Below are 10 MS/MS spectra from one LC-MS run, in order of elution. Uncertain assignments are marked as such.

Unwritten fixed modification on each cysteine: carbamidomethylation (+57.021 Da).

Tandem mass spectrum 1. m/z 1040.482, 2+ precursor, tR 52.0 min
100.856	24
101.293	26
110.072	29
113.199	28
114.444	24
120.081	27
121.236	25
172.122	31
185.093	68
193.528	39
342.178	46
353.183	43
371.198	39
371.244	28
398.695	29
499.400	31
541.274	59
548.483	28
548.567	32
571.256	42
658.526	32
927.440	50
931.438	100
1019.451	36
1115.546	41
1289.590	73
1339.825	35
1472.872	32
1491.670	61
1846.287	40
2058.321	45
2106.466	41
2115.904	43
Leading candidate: MSPSSVTTSSSTGSLEAQHVS (confidence 90%)
Calculated monoisotopic mass: 2078.9426 Da | Bond coverage: 7 of 20 | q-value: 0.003 | Measured neutral mass: 2078.949 Da
Peak annotations: 110.072 (imm. H), 342.178 (y3), 541.274 (y5), 571.256 (b6-18), 927.440 (y9), 931.438 (y19(2+)), 1115.546 (y11), 1289.590 (y13), 1491.670 (y15)

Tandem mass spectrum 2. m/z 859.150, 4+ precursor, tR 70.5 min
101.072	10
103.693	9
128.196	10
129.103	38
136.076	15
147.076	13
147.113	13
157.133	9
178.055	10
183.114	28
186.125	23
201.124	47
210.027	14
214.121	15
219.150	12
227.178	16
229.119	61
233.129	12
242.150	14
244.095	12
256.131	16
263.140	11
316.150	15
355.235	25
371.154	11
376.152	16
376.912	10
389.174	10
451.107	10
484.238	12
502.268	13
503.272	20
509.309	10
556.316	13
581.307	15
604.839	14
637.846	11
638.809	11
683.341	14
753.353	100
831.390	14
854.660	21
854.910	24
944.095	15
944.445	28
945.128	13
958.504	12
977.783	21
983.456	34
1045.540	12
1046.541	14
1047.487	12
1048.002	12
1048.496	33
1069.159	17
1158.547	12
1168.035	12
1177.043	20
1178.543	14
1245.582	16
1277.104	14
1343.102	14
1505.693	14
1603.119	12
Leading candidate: IDSSVTMM[Oxidation]TVEEKPDVTYN[Deamidated]DIGGCKEQIEK (confidence 40%); IDSSVTM[Oxidation]MTVEEKPDVTYN[Deamidated]DIGGCKEQIEK (confidence 40%)
These differ only in where the modification sits.
Measured neutral mass: 3432.571 Da
Peak annotations (first sequence): 101.072 (imm. Q), 129.103 (y1-18), 136.076 (imm. Y), 147.113 (y1), 201.124 (a2), 229.119 (b2), 316.150 (b3), 484.238 (b5-18), 581.307 (y10(2+)), 638.809 (y11(2+)), 854.660 (precursor-18(4+)), 854.910 (precursor-18(4+) iso1), 944.445 (y24(3+)), 1048.002 (y18(2+)), 1048.496 (y9), 1069.159 (y28(3+)), 1168.035 (y20-18(2+)), 1177.043 (y20(2+)), 1277.104 (y22(2+))

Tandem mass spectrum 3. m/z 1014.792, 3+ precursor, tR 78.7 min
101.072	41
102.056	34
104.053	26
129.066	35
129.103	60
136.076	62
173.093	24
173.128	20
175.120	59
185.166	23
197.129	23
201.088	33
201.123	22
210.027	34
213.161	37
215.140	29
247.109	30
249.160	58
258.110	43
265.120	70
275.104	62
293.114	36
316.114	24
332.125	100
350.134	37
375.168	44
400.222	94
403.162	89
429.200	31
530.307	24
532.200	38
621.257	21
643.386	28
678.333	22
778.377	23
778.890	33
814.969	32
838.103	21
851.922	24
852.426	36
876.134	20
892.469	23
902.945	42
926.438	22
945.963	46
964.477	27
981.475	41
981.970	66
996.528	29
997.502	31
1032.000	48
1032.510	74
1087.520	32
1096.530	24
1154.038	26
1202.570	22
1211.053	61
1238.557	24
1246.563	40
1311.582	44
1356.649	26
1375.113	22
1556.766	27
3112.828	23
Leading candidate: EYGAEADDQTASTFSLTEEDHTLGNALR isolated at M+1 (confidence 85%); EYGAEADDQ[Deamidated]TASTFSLTEEDHTLGNALR (confidence 15%)
The extra dalton could be deamidation or an isotope peak.
Calculated monoisotopic mass: 3040.3534 Da | Bond coverage: 14 of 27 | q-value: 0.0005 | Taxon: Marchantia polymorpha | Measured neutral mass: 3041.354 Da (M+1 peak)
Peak annotations (first sequence): 101.072 (imm. Q), 102.056 (a1), 129.066 (GA internal), 136.076 (imm. Y), 173.093 (TA internal), 173.128 (SL-28 internal), 175.120 (y1), 197.129 (LT-18 internal), 201.088 (AE internal), 201.123 (SL internal), 215.140 (LT internal), 258.110 (GAE internal), 265.120 (a2), 275.104 (b2-18), 293.114 (b2), 316.114 (EAD internal), 332.125 (b3-18), 350.134 (b3), 403.162 (b4-18), 530.307 (y5), 532.200 (b5-18), 621.257 (b6), 643.386 (y6), 678.333 (y12(2+)), 778.377 (y14(2+)), 851.922 (y15(2+)), 852.426 (y15(2+) iso1), 945.963 (y17(2+)), 981.475 (y18(2+)), 981.970 (y18(2+) iso1), 996.528 (y9), 1032.000 (y19(2+)), 1032.510 (y19(2+) iso1), 1087.520 (y20-17(2+)), 1202.570 (y22-17(2+)), 1211.053 (y22(2+)), 1246.563 (y23(2+)), 1375.113 (y26(2+))

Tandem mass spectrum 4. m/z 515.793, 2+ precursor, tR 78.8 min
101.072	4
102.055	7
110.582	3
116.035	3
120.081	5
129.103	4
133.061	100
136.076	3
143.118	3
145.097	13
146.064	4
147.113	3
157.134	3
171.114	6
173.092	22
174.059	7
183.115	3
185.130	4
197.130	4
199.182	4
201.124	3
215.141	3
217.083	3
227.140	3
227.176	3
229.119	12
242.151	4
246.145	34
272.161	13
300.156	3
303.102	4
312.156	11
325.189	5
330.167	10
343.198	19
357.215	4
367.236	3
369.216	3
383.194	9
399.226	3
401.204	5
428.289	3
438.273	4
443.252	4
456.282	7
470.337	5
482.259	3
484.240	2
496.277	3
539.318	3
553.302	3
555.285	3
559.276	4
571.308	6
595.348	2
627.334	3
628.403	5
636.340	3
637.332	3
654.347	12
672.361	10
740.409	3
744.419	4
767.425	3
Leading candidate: TAVAIDTILN (confidence 99%)
Calculated monoisotopic mass: 1029.5706 Da | Bond coverage: 8 of 9 | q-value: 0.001 | Taxon: Marchantia polymorpha | Measured neutral mass: 1029.571 Da
Peak annotations: 116.035 (y1-17), 133.061 (y1), 143.118 (AV-28 internal), 145.097 (a2), 157.134 (AI-28 internal), 171.114 (AV internal), 173.092 (b2), 185.130 (AI internal), 197.130 (TI-18 internal), 199.182 (IL-28 internal), 215.141 (TI internal), 217.083 (DT internal), 227.176 (IL internal), 229.119 (y2-17), 242.151 (AVA internal), 246.145 (y2), 272.161 (b3), 300.156 (AID internal), 312.156 (IDT-18 internal), 325.189 (b4-18), 330.167 (IDT internal), 343.198 (b4), 399.226 (VAID internal), 401.204 (AIDT internal), 428.289 (a5), 438.273 (b5-18), 443.252 (y4-17), 456.282 (b5), 553.302 (b6-18), 571.308 (b6), 654.347 (b7-18), 672.361 (b7), 767.425 (b8-18)

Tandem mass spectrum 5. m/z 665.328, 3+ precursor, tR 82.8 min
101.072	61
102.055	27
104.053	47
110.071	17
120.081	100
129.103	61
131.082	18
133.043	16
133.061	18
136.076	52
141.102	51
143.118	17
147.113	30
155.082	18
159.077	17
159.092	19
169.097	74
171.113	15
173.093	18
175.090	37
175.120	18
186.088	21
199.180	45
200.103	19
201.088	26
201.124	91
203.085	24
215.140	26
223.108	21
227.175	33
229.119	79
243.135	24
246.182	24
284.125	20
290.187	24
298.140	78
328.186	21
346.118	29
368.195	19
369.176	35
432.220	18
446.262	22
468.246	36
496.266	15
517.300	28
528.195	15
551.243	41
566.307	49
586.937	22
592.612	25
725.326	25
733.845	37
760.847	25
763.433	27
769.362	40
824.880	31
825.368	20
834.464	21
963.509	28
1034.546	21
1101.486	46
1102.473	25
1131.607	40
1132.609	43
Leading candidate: ANCIDSTVPAEAVFAAEVK isolated at M+2 (confidence 90%)
Calculated monoisotopic mass: 1990.9670 Da | Bond coverage: 10 of 18 | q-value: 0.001 | Taxon: Marchantia polymorpha | Measured neutral mass: 1992.962 Da (M+2 peak)
Peak annotations: 102.055 (imm. E), 120.081 (imm. F), 129.103 (y1-18), 133.043 (imm. C(cam)), 147.113 (y1), 186.088 (b2), 246.182 (y2), 298.140 (PAE internal), 346.118 (b3), 369.176 (PAEA internal), 446.262 (y4), 468.246 (PAEAV internal), 517.300 (y5), 566.307 (y11(2+)), 763.433 (y7), 963.509 (y9), 1034.546 (y10), 1131.607 (y11), 1132.609 (y11 iso1)

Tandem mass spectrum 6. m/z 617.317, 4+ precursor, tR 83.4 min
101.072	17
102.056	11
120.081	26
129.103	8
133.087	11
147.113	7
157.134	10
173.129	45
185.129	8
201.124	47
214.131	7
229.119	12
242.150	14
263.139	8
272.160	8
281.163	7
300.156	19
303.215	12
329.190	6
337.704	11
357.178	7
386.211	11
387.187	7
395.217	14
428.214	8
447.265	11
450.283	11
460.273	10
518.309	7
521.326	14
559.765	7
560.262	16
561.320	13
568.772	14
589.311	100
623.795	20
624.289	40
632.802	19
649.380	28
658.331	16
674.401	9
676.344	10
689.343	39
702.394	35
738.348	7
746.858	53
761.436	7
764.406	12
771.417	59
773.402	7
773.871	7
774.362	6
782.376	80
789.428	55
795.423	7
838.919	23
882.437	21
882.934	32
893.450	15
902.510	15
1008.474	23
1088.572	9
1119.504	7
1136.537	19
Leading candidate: GRVFEISLADLQQDEDQAFRK isolated at M+1 (confidence 99%)
Calculated monoisotopic mass: 2464.2347 Da | Bond coverage: 18 of 20 | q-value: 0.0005 | Measured neutral mass: 2465.239 Da (M+1 peak)
Peak annotations: 101.072 (imm. Q), 102.056 (imm. E), 120.081 (imm. F), 129.103 (y1-18), 147.113 (y1), 157.134 (LA-28 internal), 173.129 (IS-28 internal), 185.129 (LA internal), 201.124 (IS internal), 214.131 (b2), 229.119 (DL internal), 242.150 (LQ internal), 272.160 (SLA internal), 300.156 (LAD internal), 303.215 (y2), 357.178 (DLQ internal), 386.211 (b7-18(2+)), 387.187 (SLAD internal), 395.217 (b7(2+)), 428.214 (ADLQ internal), 450.283 (y3), 460.273 (b4), 521.326 (y4), 559.765 (y9-18(2+)), 560.262 (y9-17(2+)), 561.320 (a5), 568.772 (y9(2+)), 589.311 (b5), 623.795 (y10-18(2+)), 624.289 (y10-17(2+)), 632.802 (y10(2+)), 649.380 (y5), 674.401 (a6), 689.343 (y11(2+)), 702.394 (b6), 738.348 (y12-17(2+)), 746.858 (y12(2+)), 761.436 (a7), 764.406 (y6), 771.417 (b7-18), 782.376 (y13(2+)), 789.428 (b7), 838.919 (y14(2+)), 882.437 (y15(2+)), 882.934 (y15(2+) iso1), 893.450 (y7), 902.510 (b8), 1008.474 (y8), 1088.572 (b10), 1119.504 (y9-17), 1136.537 (y9)

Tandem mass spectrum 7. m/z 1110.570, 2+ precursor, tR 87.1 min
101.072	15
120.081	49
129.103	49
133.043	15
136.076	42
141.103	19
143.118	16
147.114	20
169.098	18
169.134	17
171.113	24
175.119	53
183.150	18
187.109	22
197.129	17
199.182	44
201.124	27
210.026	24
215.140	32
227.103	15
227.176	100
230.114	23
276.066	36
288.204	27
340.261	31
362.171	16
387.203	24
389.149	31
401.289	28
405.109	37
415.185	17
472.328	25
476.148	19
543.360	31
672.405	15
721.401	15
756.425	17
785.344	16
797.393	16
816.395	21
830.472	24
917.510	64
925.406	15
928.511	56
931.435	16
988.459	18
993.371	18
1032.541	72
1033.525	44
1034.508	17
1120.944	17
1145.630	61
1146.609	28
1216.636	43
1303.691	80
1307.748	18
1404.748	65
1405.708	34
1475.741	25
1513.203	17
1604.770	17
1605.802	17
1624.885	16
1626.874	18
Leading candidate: LLICDEATSALDSGTEAAILR isolated at M+1 (confidence 99%)
Calculated monoisotopic mass: 2218.1151 Da | Bond coverage: 15 of 20 | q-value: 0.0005 | Measured neutral mass: 2219.125 Da (M+1 peak)
Peak annotations: 133.043 (imm. C(cam)), 175.119 (y1), 199.182 (a2), 227.176 (b2), 276.066 (CD internal), 288.204 (y2), 340.261 (b3), 389.149 (ICD internal), 401.289 (y3), 405.109 (CDE internal), 472.328 (y4), 476.148 (CDEA internal), 543.360 (y5), 672.405 (y6), 756.425 (y7-17), 797.393 (b7-18), 830.472 (y8), 917.510 (y9), 931.435 (y18-18(2+)), 988.459 (y19-17(2+)), 1032.541 (y10), 1145.630 (y11), 1216.636 (y12), 1303.691 (y13), 1404.748 (y14)

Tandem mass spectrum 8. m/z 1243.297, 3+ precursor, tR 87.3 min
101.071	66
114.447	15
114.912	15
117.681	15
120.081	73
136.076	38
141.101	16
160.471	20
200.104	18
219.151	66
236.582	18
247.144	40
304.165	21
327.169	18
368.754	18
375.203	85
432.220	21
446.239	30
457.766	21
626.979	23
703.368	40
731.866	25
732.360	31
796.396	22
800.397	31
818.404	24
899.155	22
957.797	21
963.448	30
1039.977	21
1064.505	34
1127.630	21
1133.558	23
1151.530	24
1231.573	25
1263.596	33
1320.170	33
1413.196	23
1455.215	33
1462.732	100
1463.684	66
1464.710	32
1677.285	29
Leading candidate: FVQAGSEVSALLGRM[Oxidation]PSAVGYQPTLSTEMGTLQER isolated at M+1 (confidence 80%); FVQAGSEVSALLGRM[Oxidation]PSAVGYQ[Deamidated]PTLSTEMGTLQER (confidence 5%)
The extra dalton could be deamidation or an isotope peak.
Taxon: Marchantia polymorpha | Measured neutral mass: 3726.869 Da (M+1 peak)
Peak annotations (first sequence): 101.071 (imm. Q), 120.081 (imm. F), 136.076 (imm. Y), 200.104 (QA internal), 219.151 (a2), 247.144 (b2), 304.165 (y2), 327.169 (QPT internal), 375.203 (b3), 432.220 (y3), 446.239 (b4), 703.368 (y6), 731.866 (y13(2+)), 800.397 (b8-18), 818.404 (b8), 963.448 (y8), 1064.505 (y9), 1151.530 (y10), 1455.215 (y27(2+)), 1462.732 (y13)

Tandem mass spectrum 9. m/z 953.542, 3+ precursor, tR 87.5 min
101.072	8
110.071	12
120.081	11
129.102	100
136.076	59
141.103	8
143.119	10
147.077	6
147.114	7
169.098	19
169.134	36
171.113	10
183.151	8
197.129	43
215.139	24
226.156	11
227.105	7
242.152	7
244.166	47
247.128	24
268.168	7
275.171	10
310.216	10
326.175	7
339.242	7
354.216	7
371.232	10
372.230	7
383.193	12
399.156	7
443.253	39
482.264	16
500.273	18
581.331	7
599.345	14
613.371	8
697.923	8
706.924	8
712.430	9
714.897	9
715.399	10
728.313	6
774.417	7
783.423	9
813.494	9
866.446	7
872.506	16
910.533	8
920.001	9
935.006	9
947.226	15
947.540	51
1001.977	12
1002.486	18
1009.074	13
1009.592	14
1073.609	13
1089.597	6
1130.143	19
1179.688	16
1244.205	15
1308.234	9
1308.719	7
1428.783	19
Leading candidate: EIKEVIELPIKHPELFESLGIAQPK isolated at M+1 (confidence 99%)
Calculated monoisotopic mass: 2856.6001 Da | Bond coverage: 14 of 24 | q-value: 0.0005 | Measured neutral mass: 2857.604 Da (M+1 peak)
Peak annotations: 101.072 (imm. Q), 110.071 (imm. H), 120.081 (imm. F), 129.102 (y1-18), 143.119 (LG-28 internal), 147.114 (y1), 171.113 (LG internal), 215.139 (a2), 226.156 (y2-18), 227.105 (PE internal), 242.152 (GIA internal), 244.166 (y2), 339.242 (PIK internal), 354.216 (y3-18), 371.232 (b3), 372.230 (y3), 482.264 (b4-18), 500.273 (b4), 581.331 (b5-18), 599.345 (b5), 613.371 (y6), 706.924 (b12-17(2+)), 712.430 (b6), 714.897 (y13(2+)), 715.399 (y13(2+) iso1), 774.417 (y14-18(2+)), 783.423 (y14(2+)), 813.494 (y8), 872.506 (y23(3+)), 947.226 (precursor-18(3+)), 947.540 (precursor-17(3+)), 1009.074 (y18(2+)), 1073.609 (y19(2+)), 1089.597 (y10), 1130.143 (y20(2+)), 1179.688 (y21(2+)), 1244.205 (y22(2+)), 1308.234 (y23(2+)), 1428.783 (y13)

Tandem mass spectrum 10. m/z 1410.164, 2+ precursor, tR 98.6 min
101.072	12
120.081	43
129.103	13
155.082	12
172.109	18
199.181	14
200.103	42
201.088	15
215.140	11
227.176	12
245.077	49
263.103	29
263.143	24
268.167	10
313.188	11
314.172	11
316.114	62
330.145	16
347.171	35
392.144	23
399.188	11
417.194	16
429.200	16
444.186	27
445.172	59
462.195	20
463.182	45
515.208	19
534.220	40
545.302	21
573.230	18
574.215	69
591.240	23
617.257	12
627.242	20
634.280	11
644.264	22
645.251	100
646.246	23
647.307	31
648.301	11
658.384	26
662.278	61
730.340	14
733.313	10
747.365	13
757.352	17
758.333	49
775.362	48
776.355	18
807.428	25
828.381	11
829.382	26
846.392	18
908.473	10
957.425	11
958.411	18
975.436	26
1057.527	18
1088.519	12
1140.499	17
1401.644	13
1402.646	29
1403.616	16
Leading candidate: QAFDEAIAELDTLSEESYKDSTLIM (confidence 99%)
Calculated monoisotopic mass: 2818.3106 Da | Bond coverage: 13 of 24 | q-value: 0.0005 | Measured neutral mass: 2818.313 Da
Peak annotations: 101.072 (a1), 120.081 (imm. F), 172.109 (a2), 199.181 (LI-28 internal), 200.103 (b2), 201.088 (EA internal), 215.140 (TL internal), 227.176 (LI internal), 245.077 (DE internal), 263.103 (FD internal), 263.143 (y2), 314.172 (EAI internal), 316.114 (DEA internal), 330.145 (b3-17), 347.171 (b3), 392.144 (FDE internal), 429.200 (DEAI internal), 444.186 (b4-18), 445.172 (b4-17), 462.195 (b4), 463.182 (AFDE internal), 573.230 (b5-18), 574.215 (b5-17), 591.240 (b5), 634.280 (a6), 644.264 (b6-18), 645.251 (b6-17), 662.278 (b6), 747.365 (a7), 757.352 (b7-18), 758.333 (b7-17), 775.362 (b7), 807.428 (y7), 828.381 (b8-18), 846.392 (b8), 957.425 (b9-18), 958.411 (b9-17), 975.436 (b9), 1057.527 (y9), 1088.519 (b10), 1401.644 (precursor-17(2+)), 1402.646 (y12)

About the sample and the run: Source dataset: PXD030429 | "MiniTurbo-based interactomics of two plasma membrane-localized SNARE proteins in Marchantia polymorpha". The sample was taken from Marchantia polymorpha. The study sets up miniTurbo-based proximity biotin labelling in the liverwort Marchantia polymorpha, using the plasma membrane SNARE proteins MpSYP12A and MpSYP13B as baits. Streptavidin pulldowns are compared with a Myc co-immunoprecipitation approach to identify candidate interactors of each SNARE. For digestion, trypsin was used. Fragmentation was carried out by HCD, with Q Exactive as the instrument.